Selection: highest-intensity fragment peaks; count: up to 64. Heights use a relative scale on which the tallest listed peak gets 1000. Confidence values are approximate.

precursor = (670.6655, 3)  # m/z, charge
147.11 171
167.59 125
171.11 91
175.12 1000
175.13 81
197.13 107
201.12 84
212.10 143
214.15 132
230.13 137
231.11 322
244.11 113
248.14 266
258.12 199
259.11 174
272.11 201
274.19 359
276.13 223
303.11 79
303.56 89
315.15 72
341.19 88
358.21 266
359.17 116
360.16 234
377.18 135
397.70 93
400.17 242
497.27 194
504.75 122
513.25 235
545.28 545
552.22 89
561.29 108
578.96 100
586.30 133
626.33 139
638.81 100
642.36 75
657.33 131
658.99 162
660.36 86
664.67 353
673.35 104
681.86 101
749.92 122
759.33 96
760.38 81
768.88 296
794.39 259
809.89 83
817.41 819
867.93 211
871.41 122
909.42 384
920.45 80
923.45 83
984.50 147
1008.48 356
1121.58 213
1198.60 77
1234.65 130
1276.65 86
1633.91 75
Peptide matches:
* QFTPC[+71.0371]QLLVDHANNPNK (99%)
Modifications: propionamide on C5; Elemental formula: C87H136N26O27S; Precursor mass error: -2.1 ppm; Bond coverage: 13 of 16; Neutral mass: 2008.975 Da; Stretches of unproven order: Q1-F2, P15-N16
Explained peaks:
147.11 171 <y_1>
167.59 125 <n/a>
171.11 91 <n/a>
175.12 1000 <n/a>
175.13 81 <n/a>
197.13 107 <n/a>
201.12 84 <n/a>
212.10 143 <int. NP>
214.15 132 <n/a>
230.13 137 <n/a>
231.11 322 <n/a>
244.11 113 <int. PC[+71.0371]-CO>
248.14 266 <a_2>
258.12 199 <b_2-H2O>
259.11 174 <b_2-NH3>
272.11 201 <int. PC[+71.0371]>
274.19 359 <n/a>
276.13 223 <b_2>
303.11 79 <int. C[+71.0371]Q>
303.56 89 <n/a>
315.15 72 <n/a>
341.19 88 <y_3-NH3>
358.21 266 <y_3>
359.17 116 <b_3-H2O>
360.16 234 <b_3-NH3>
377.18 135 <b_3>
397.70 93 <y_7 2+>
400.17 242 <int. PC[+71.0371]Q>
497.27 194 <n/a>
504.75 122 <y_9 2+>
513.25 235 <int. PC[+71.0371]QL>
545.28 545 <y_14 3+>
552.22 89 <n/a>
561.29 108 <y_10 2+>
578.96 100 <y_15 3+>
586.30 133 <y_5>
626.33 139 <n/a>
638.81 100 <n/a>
642.36 75 <n/a>
657.33 131 <y_6>
658.99 162 <n/a>
660.36 86 <n/a>
664.67 353 <parent-H2O 3+>
673.35 104 <y_12-NH3 2+>
681.86 101 <y_12 2+>
749.92 122 <n/a>
759.33 96 <n/a>
760.38 81 <y_13-NH3 2+>
768.88 296 <y_13 2+>
794.39 259 <y_7>
809.89 83 <n/a>
817.41 819 <y_14 2+>
867.93 211 <y_15 2+>
871.41 122 <b_7-H2O>
909.42 384 <y_8>
920.45 80 <n/a>
923.45 83 <b_16-H2O 2+>
984.50 147 <b_8-H2O>
1008.48 356 <y_9>
1121.58 213 <y_10>
1198.60 77 <b_10-H2O>
1234.65 130 <y_11>
1276.65 86 <n/a>
1633.91 75 <n/a>

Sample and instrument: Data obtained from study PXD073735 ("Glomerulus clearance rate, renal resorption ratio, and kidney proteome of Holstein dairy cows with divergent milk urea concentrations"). The origin of the sample is Bos taurus. Conditions of this sample: strain: German Holstein; material: kidney cortex and medulla; medium: total mixed ration, 15% crude protein. Cleaved with trypsin. Data were collected on Q Exactive HF.